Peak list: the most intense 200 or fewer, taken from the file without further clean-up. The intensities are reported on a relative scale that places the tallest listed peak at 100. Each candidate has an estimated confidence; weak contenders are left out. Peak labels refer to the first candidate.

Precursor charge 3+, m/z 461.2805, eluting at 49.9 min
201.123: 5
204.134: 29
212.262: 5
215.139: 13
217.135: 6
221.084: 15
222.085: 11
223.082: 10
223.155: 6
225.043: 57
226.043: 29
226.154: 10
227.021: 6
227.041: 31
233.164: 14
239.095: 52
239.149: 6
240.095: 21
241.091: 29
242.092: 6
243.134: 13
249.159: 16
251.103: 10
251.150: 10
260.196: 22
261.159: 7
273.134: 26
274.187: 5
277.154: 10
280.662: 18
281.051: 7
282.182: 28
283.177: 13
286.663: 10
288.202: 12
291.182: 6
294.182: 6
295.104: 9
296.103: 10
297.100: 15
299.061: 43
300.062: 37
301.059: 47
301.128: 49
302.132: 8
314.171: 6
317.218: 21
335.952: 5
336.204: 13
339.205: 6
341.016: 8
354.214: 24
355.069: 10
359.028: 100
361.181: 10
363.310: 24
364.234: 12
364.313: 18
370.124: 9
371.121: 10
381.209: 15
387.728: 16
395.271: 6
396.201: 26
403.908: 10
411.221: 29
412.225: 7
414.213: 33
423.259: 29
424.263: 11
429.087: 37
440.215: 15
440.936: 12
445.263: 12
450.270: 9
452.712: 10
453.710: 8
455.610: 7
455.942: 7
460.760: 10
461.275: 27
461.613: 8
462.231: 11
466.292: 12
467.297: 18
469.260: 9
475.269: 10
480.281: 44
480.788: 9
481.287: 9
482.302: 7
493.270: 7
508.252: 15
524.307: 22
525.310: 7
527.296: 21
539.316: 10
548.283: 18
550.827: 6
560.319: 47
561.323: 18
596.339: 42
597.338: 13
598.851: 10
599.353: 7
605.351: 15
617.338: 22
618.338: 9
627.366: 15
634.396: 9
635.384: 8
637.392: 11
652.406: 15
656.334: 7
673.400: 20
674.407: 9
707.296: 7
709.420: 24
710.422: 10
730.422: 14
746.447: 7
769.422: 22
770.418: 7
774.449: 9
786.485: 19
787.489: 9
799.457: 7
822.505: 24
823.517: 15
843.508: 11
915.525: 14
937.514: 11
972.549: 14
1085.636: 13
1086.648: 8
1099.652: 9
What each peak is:
260.196 → y2
423.259 → y3
560.319 → y4
280.662 → y4^2
673.400 → y5
786.485 → y6
915.525 → y7
1099.652 → y9
598.851 → y10^2
283.177 → b2
354.214 → b3
467.297 → b4
596.339 → b5
709.420 → b6
822.505 → b7
480.281 → b8^2
336.204 → b3-18
450.270 → b4-17
461.275 → p^3
282.182 → internal PAL
314.171 → internal ALE
364.234 → internal LLH
411.221 → internal PALE
414.213 → internal LHY
524.307 → internal PALEL
527.296 → internal LLHY
637.392 → internal PALELL
412.225 → internal PALE iso1
424.263 → y3 iso1
461.613 → p^3 iso1
525.310 → internal PALEL iso1
561.323 → y4 iso1
597.338 → b5 iso1
599.353 → y10^2 iso1
674.407 → y5 iso1
710.422 → b6 iso1
787.489 → y6 iso1
Peptide call: K(cam)PALELLHYLK [35%]; else (cam)-KPALELLHYLK [15%]; else none of these [50%]
The peaks do not settle the modification site.
Observed mass: 1380.820 Da

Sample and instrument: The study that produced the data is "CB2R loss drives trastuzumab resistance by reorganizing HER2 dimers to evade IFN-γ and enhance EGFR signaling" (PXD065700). This one is from Homo sapiens. Sample conditions: strain: HEK293T; material: cells; genotype: wild type. Digest: trypsin. Instrument used: Q Exactive. Fragmentation used: HCD.